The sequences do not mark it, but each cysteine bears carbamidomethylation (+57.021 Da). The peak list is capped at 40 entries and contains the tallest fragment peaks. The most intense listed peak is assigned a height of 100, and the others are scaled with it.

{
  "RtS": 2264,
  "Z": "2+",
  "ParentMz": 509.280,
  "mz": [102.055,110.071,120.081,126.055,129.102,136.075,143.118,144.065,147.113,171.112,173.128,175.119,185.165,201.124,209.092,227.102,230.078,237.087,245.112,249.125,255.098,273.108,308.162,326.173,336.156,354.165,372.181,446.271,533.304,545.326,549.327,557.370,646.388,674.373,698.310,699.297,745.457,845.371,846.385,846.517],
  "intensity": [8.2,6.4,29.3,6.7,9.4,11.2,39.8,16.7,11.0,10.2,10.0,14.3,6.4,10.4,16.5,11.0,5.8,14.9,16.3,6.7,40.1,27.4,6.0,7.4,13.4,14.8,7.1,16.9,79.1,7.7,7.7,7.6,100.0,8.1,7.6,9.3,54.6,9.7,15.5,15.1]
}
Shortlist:
1. (ac)-ETVLSALSR (very strong)
PTMs: acetylation on the N-terminus
Bond coverage: 5 of 8
Protein: Programmed cell death 6-interacting protein (PDCD6IP, Q8WUM4)
Position in protein: 165-173
Protein's organism: Homo sapiens
Order taken from the database: E1-T2, A6-S8
Peak identities: imm(E) (102.055) | a1 (144.065) | internal TV-28 (173.128) | y1 (175.119) | internal TV (201.124) | a2 (245.112) | b2-18 (255.098) | b2 (273.108) | b3-18 (354.165) | b3 (372.181) | y4 (446.271) | y5 (533.304) | y6 (646.388) | y7 (745.457)

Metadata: Organism(s): Homo sapiens. Proteolysis was carried out with trypsin. The method of fragmentation was HCD.